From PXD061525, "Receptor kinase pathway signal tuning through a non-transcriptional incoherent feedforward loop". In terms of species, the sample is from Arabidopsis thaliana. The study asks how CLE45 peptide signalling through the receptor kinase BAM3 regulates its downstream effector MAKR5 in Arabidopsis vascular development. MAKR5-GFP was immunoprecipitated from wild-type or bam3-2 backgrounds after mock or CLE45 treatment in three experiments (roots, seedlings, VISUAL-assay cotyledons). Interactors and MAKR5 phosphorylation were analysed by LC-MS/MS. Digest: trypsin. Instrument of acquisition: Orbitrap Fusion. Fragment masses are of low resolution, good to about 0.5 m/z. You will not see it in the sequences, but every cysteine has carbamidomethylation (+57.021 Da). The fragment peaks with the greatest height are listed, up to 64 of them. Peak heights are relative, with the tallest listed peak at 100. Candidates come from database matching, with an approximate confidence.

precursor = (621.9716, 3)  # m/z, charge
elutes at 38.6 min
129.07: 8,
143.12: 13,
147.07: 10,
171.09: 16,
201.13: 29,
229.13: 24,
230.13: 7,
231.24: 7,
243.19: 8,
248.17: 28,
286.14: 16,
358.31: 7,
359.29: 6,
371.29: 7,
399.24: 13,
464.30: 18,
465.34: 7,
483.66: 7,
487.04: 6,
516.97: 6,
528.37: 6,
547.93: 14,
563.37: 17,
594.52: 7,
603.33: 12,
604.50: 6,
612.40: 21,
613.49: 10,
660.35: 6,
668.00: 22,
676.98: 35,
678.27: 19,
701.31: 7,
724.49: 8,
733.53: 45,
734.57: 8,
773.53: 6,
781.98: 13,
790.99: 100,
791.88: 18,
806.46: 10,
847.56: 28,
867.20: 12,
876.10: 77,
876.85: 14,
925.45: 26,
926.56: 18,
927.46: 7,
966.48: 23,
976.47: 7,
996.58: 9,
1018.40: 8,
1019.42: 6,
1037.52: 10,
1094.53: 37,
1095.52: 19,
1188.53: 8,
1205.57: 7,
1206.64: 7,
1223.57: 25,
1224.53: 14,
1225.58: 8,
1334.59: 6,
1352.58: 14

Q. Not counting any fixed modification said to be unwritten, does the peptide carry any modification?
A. Nope.

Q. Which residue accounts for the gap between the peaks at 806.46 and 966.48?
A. The gap equals 160.02 and corresponds to cysteine (C) with carbamidomethylation, which has a residue mass of 160.03.

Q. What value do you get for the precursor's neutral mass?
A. Multiplying (m/z − 1.00728) by 3 gives a neutral mass of 1862.893 Da.

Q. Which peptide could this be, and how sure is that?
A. LGIDLEEGACKDVSETK
Confidence: 99%

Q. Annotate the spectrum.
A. y14++ (790.99), y16++ (876.10), y13++ (733.53), y10 (1094.53), y12++ (676.98), y2 (248.17), y15++ (847.56), y11 (1223.57), y8 (966.48), y12-H2O++ (668.00), y11++ (612.40), y10 iso1 (1095.52), y6 (678.27), y4 (464.30), y5 (563.37), b2 (171.09), y11 iso1 (1224.53), y12 (1352.58), y10++ (547.93), y14-H2O++ (781.98), a2 (143.12), b4 (399.24), y11-H2O++ (603.33), y1 (147.07), y7 (806.46), y9 (1037.52), y13-H2O++ (724.49), y1-H2O (129.07), y2-NH3 (231.24), a4 (371.29), y11-NH3 (1206.64), y11-H2O (1205.57), b13++ (701.31), y4 iso1 (465.34), y6-H2O (660.35), y12-H2O (1334.59)

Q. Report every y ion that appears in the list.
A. y1, y2, y4, y5, y6, y7, y8, y9, y10, y11, y12, y13, y14, y15 and y16.

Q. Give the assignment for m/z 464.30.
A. m/z 464.30 = y4; the last 4 residues (SETK), charge 1+.

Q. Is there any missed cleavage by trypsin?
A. 1, C-terminal to K11.